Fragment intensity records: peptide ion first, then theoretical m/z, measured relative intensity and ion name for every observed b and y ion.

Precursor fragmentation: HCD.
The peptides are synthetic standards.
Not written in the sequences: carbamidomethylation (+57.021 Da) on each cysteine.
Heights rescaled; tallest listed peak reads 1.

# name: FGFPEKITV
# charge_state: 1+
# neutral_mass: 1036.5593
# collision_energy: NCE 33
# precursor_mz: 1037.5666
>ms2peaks
205.097  0.19 b2
219.134  0.09 y2
352.166  0.37 b3
449.218  0.22 b4
460.313  0.42 y4
578.261  0.31 b5
589.356  0.04 y5
686.408  0.57 y6
706.356  0.35 b6
819.440  1.00 b7
833.477  0.05 y7
920.488  0.26 b8

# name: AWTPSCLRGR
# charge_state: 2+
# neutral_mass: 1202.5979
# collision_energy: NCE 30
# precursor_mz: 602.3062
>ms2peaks
175.119  0.26 y1
232.140  0.08 y2
258.124  0.87 b2
359.171  0.32 b3
423.224  1.00 y7 2+
473.748  0.53 y8 2+
566.788  0.24 y9 2+
845.441  0.54 y7
946.489  0.30 y8
1029.493  0.06 b9

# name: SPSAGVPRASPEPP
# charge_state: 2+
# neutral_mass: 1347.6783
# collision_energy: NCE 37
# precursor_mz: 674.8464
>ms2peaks
116.071  0.22 y1
185.092  0.20 b2
213.123  1.00 y2
272.124  0.06 b3
499.251  0.04 b6
850.442  0.22 y8
910.474  0.05 b10
1006.532  0.22 y10
1007.527  0.07 b11
1077.569  0.06 y11
1136.569  0.35 b12
1164.601  0.16 y12

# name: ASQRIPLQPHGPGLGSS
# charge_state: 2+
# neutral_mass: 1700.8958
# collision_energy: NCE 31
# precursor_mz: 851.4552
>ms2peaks
159.076  0.01 b2
193.082  0.01 y2
250.103  0.01 y3
363.187  0.02 y4
420.209  0.01 y5
443.236  0.20 b4
447.761  0.02 b8 2+
496.288  0.02 b9 2+
517.262  0.35 y6
556.320  0.25 b5
564.817  0.08 b10 2+
574.283  0.46 y7
593.328  0.12 b11 2+
630.341  0.03 y13 2+
641.854  0.02 b12 2+
653.373  0.01 b6
670.365  0.21 b13 2+
708.391  0.02 y14 2+
711.342  0.14 y8
726.907  0.23 b14 2+
755.418  0.13 b15 2+
766.457  0.15 b7
772.421  0.02 y15 2+
798.934  0.08 b16 2+
808.395  0.63 y9
815.937  0.02 y16 2+
894.516  1.00 b8
936.453  0.03 y10
991.568  0.05 b9
1049.537  0.01 y11
1128.627  0.51 b10
1146.590  0.21 y12
1185.649  0.24 b11
1259.674  0.04 y13
1415.775  0.01 y14

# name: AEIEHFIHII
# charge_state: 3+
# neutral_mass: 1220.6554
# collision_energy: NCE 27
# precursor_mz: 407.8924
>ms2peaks
132.102  0.50 y1
201.087  1.00 b2
245.186  0.84 y2
382.245  0.42 y3
390.232  0.89 y6 2+
454.753  0.41 y7 2+
489.246  0.15 b8 2+
495.329  0.22 y4
511.295  0.90 y8 2+
575.816  0.30 y9 2+
642.397  0.47 y5
727.341  0.23 b6
779.456  0.49 y6
840.425  0.37 b7
908.499  0.26 y7

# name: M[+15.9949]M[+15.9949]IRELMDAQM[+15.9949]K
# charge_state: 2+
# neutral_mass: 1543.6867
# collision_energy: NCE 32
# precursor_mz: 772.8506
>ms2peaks
147.113  0.46 y1
294.148  1.00 y2
422.207  0.15 y3
493.244  0.70 y4
526.732  0.48 b8 2+
562.251  0.30 b9 2+
626.280  0.15 b10 2+
699.333  0.17 y11 2+
937.430  0.24 b7
1052.457  0.51 b8
1123.495  0.48 b9
1251.553  0.38 b10